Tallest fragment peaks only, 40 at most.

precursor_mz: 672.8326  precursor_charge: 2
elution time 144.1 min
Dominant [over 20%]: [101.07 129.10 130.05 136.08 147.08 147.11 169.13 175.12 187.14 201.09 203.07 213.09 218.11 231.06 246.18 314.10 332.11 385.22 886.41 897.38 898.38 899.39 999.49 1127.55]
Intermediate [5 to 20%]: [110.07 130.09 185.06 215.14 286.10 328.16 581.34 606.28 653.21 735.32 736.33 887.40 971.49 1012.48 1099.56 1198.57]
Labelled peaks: 147.08 [y1]; 218.11 [y2]; 385.22 [b3]; 581.34 [b5]; 886.41 [b8]; 999.49 [b9]; 1127.55 [b10]; 1198.57 [b11]; 130.05 [y1-17]; 201.09 [y2-17]; 328.16 [y3-18]; 971.49 [a9]; 1099.56 [a10]; 101.07 [imm Q]
Call: RVEPVC[Carboxymethyl]SGLQAQ (high, 99%)
Mods: carboxymethylation on C6 | Theoretical neutral mass: 1343.6503 Da | Error: +0.2 ppm | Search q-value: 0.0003 | Measured neutral mass: 1343.651 Da | Order taken from the database: R1-E3, P4-V5, C6-G8

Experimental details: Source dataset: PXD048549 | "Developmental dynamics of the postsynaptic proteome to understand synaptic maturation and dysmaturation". The study's record names Callithrix jacchus and Mus musculus. Recorded for this sample: health: normal; time: adult; extract: postsynaptic density fraction. Enzyme used for proteolysis: trypsin. Acquisition: HCD on Q Exactive HF-X.